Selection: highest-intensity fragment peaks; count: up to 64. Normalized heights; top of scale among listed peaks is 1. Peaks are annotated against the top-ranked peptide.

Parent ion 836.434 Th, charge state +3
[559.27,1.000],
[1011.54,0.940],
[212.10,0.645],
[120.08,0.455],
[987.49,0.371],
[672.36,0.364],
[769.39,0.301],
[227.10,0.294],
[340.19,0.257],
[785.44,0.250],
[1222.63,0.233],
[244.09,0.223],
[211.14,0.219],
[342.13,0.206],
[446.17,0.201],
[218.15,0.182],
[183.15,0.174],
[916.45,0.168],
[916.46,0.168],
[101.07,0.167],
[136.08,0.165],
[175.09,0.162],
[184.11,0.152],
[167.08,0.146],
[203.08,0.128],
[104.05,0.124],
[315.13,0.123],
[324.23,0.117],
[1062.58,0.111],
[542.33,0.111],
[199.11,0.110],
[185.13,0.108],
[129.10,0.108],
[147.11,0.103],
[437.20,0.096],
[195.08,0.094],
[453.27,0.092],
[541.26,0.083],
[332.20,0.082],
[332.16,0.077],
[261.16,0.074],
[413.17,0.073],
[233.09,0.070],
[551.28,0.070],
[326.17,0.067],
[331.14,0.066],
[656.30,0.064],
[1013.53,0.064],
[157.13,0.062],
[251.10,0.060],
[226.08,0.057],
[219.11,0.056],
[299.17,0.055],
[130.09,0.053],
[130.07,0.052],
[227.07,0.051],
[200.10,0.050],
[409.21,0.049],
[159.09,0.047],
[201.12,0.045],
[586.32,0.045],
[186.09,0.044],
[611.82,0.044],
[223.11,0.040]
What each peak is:
- 147.11: y1 +K
- 218.15: y2 +A
- 559.27: y5 +PED
- 672.36: y6 +L
- 785.44: y7 +I
- 1011.54: y9 +PE
- 1222.63: y11 +PN
- 611.82: y11²⁺
- 203.08: b2 +MA
- 331.14: b3 +Q
- 446.17: b4 +D
- 656.30: b6 +PI
- 769.39: b7 +I
- 916.46: b8 +F
- 987.49: b9 +A
- 129.10: y1-H2O
- 130.09: y1-NH3
- 201.12: y2-NH3
- 541.26: y5-H2O
- 175.09: a2
- 157.13: internal AL-CO
- 183.15: internal PI-CO
- 184.11: internal NP-CO
- 185.13: internal AL
- 186.09: internal AN
- 199.11: internal PE-CO
- 200.10: internal AQ
- 211.14: internal PI
- 212.10: internal NP
- 219.11: internal FA
- 227.10: internal PE
- 244.09: internal QD
- 261.16: internal IF
- 299.17: internal LAN
- 315.13: internal AQD
- 324.23: internal PII
- 326.17: internal DPI
- 332.20: internal IFA
- 340.19: internal PEI
- 342.13: internal PED
- 413.17: internal PEDA
- 453.27: internal PEIL
- 542.33: internal PIIFA
- 551.28: internal PNPEI
- 101.07: immonium Q
- 104.05: immonium M
- 120.08: immonium F
Candidate: MAQDPIIFALANPNPEILPEDAK - high
Explained intensity: 87% | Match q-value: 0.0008 | Order not shown by the fragments: M1-A2, P5-I6, L10-N12, P13-N14, P15-E16, P19-D21

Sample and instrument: Enzyme used for proteolysis: trypsin. The instrument used was Q Exactive. Peaks come from MaxQuant's processed lists, in which most multiply charged fragments are given as 1+.